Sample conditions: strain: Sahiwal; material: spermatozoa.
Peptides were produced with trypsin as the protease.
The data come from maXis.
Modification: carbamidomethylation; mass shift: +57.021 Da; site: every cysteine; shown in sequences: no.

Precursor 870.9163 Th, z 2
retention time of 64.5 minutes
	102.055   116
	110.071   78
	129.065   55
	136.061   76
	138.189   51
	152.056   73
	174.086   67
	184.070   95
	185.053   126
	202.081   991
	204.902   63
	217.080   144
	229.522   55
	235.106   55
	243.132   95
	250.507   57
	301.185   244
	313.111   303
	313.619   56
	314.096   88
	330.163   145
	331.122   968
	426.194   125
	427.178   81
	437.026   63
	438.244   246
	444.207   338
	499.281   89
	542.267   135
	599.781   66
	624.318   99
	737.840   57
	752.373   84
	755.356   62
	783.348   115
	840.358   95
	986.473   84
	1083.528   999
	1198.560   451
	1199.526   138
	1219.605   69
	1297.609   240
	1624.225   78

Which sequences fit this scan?
NSELVDPSFQWHGPK
Estimated confidence: confident
Runners-up: -

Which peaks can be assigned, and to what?
- 301.185: y(3)
- 438.244: y(4)
- 624.318: y(5)
- 752.373: y(6)
- 986.473: y(8)
- 1083.528: y(9)
- 542.267: y(9)++
- 1198.560: y(10)
- 599.781: y(10)++
- 1297.609: y(11)
- 202.081: b(2)
- 331.122: b(3)
- 444.207: b(4)
- 755.356: b(7)
- 184.070: b(2)-H2O
- 185.053: b(2)-NH3
- 313.111: b(3)-H2O
- 314.096: b(3)-NH3
- 426.194: b(4)-H2O
- 427.178: b(4)-NH3
- 174.086: a(2)
- 217.080: int(SE)
- 235.106: int(SF)
- 243.132: int(EL)
- 330.163: int(SEL)
- 783.348: int(PSFQWH)
- 102.055: E immonium
- 110.071: H immonium

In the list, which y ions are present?
y3, y4, y5, y6, y8, y9, y10 and y11.

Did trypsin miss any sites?
Zero.

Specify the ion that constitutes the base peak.
m/z 1083.528 is due to y(9), that is, the last 9 residues (PSFQWHGPK), charge 1+.